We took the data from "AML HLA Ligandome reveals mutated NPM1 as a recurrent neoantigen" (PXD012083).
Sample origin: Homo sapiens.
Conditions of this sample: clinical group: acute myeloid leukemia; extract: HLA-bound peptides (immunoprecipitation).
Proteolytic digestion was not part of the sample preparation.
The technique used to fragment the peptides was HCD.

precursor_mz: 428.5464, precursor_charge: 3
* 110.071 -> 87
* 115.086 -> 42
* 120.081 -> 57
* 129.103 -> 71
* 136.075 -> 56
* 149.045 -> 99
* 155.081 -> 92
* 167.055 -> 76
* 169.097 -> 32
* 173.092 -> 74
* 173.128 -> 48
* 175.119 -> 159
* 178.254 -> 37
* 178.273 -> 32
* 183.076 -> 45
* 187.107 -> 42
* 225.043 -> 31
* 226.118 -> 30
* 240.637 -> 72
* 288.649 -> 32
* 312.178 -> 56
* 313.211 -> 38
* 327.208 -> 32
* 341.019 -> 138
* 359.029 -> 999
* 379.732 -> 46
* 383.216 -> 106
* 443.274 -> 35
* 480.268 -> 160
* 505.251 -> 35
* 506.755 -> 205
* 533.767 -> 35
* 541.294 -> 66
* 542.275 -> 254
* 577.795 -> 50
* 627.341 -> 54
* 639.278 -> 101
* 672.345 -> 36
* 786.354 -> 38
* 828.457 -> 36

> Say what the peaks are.
175.119 y1 | 312.178 y2 | 383.216 y3 | 480.268 y4 | 240.637 y4^2 | 627.341 y5 | 506.755 y9^2 | 577.795 y11^2 | 542.275 b6 | 533.767 y10-NH3^2 | 183.076 b2-H2O | 639.278 b7-H2O | 786.354 b8-H2O | 173.092 a2 | 169.097 internal PA | 110.071 Imm-H | 120.081 Imm-F

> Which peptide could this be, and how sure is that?
EAAGGRDFPAHR
Estimated confidence: high

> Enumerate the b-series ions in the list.
b6.

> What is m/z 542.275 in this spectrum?
Peak m/z 542.275 -> b6: the first 6 residues (EAAGGR), charge 1+.